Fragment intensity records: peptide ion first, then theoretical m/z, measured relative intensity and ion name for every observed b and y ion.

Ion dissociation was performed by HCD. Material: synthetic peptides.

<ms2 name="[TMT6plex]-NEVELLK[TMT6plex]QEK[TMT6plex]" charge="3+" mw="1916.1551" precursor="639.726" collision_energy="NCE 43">
<masses>344.21 376.28 473.26 495.82 505.32 552.36 572.32 608.91 633.38 642.90 701.37 706.93 722.96 771.45 787.48 814.45 927.53 990.63 1103.72 1216.80 1345.85</masses>
<heights>62 73 100 11 32 8 40 10 39 12 82 6 6 8 7 48 20 8 4 3 2</heights>
<assignment>"b1" "y1" "b2" "y4^2" "y2" "y5^2" "b3" "y6^2" "y3" "b7^2" "b4" "b8^2" "y8^2" "b9^2" "y9^2" "b5" "b6" "y4" "y5" "y6" "y7"</assignment>
</ms2>

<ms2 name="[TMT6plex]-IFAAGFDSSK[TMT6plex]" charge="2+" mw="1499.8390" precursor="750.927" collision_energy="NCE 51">
<masses>343.25 376.28 463.31 490.32 550.34 561.36 632.40 665.37 689.42 951.51</masses>
<heights>100 18 10 60 16 24 8 3 4 1</heights>
<assignment>"b1" "y1" "y2" "b2" "y3" "b3" "b4" "y4" "b5" "b7"</assignment>
</ms2>

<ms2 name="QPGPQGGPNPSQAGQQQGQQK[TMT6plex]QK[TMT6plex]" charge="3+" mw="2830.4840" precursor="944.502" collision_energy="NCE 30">
<masses>226.12 283.14 376.28 380.19 587.87 651.90 715.93 808.47 843.99 908.02 1000.06 1057.08 1105.61 1134.12 1162.63</masses>
<heights>7 22 5 19 12 11 11 26 35 16 100 8 63 40 60</heights>
<assignment>"b2" "b3" "y1" "b4" "y6^2" "y7^2" "y8^2" "y10^2" "y11^2" "y12^2" "y14^2" "y15^2" "y16^2" "y17^2" "y18^2"</assignment>
</ms2>

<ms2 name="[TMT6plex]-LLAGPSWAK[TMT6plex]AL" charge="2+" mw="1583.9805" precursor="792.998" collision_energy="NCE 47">
<masses>132.10 343.25 456.34 527.38 560.40 584.40 631.43 768.48 817.51 954.56 1001.60 1025.60 1058.62 1129.66 1242.74</masses>
<heights>1 100 55 30 13 21 11 9 4 3 3 1 3 2 1</heights>
<assignment>"y1" "b1" "b2" "b3" "y3" "b4" "y4" "b6" "y5" "b7" "y7" "b8" "y8" "y9" "y10"</assignment>
</ms2>

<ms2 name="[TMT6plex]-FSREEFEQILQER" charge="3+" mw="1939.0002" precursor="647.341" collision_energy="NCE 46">
<masses>175.12 304.16 310.69 375.21 377.24 432.22 439.73 464.27 513.27 545.30 577.79 620.37 641.82 658.39 698.36 749.41 754.90 782.39 786.45 878.46 915.49 1025.53 1062.56 1154.57 1191.60 1282.63 1320.64</masses>
<heights>100 17 13 6 25 19 28 19 13 38 62 2 66 22 7 2 1 1 21 6 14 2 11 15 7 8 6</heights>
<assignment>"y1" "y2" "b3^2" "b4^2" "b1" "y3" "b5^2" "b2" "b6^2" "y4" "b7^2" "b3" "b8^2" "y5" "b9^2" "b4" "b10^2" "y12^2" "y6" "b5" "y7" "b6" "y8" "b7" "y9" "b8" "y10"</assignment>
</ms2>

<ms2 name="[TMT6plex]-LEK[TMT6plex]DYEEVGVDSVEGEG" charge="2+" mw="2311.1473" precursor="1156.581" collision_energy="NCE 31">
<masses>205.08 262.10 343.25 391.15 472.30 490.21 577.25 732.90 761.41 810.95 829.55 848.36 868.46 911.98 944.58 961.51 1026.03 1054.54 1107.65 1119.06 1236.69 1365.73 1464.80 1521.82 1620.89 1735.92</masses>
<heights>1 1 4 4 6 1 1 32 41 31 3 1 100 57 18 21 40 14 3 20 6 11 9 3 3 1</heights>
<assignment>"y2" "y3" "b1" "y4" "b2" "y5" "y6" "b8^2" "b9^2" "b10^2" "b3" "y9" "b11^2" "b12^2" "b4" "b13^2" "b14^2" "b15^2" "b5" "b16^2" "b6" "b7" "b8" "b9" "b10" "b11"</assignment>
</ms2>

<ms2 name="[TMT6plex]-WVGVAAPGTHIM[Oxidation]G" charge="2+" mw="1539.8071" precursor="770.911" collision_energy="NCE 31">
<masses>223.07 336.16 416.25 473.22 515.32 572.34 574.27 603.34 659.88 671.41 728.34 733.39 742.44 799.38 813.48 870.41 967.56 1068.60 1125.57</masses>
<heights>6 13 22 16 15 10 3 100 43 24 28 25 42 5 82 5 6 24 3</heights>
<assignment>"y2" "y3" "b1" "y4" "b2" "b3" "y5" "b10^2" "b11^2" "b4" "y7" "b12^2" "b5" "y8" "b6" "y9" "b8" "b9" "y12"</assignment>
</ms2>

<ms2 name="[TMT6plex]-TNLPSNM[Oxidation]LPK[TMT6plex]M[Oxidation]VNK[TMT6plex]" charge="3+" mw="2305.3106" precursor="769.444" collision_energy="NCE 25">
<masses>558.34 595.87 742.43 874.99</masses>
<heights>67 100 67 100</heights>
<assignment>"b3" "y6^2" "b5" "y11^2"</assignment>
</ms2>

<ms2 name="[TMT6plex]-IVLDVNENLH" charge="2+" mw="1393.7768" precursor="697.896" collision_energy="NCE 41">
<masses>156.08 269.16 343.25 383.20 442.32 555.41 670.43 769.50 883.55 1012.59 1126.63 1239.71</masses>
<heights>71 8 26 2 31 16 100 29 22 15 9 1</heights>
<assignment>"y1" "y2" "b1" "y3" "b2" "b3" "b4" "b5" "b6" "b7" "b8" "b9"</assignment>
</ms2>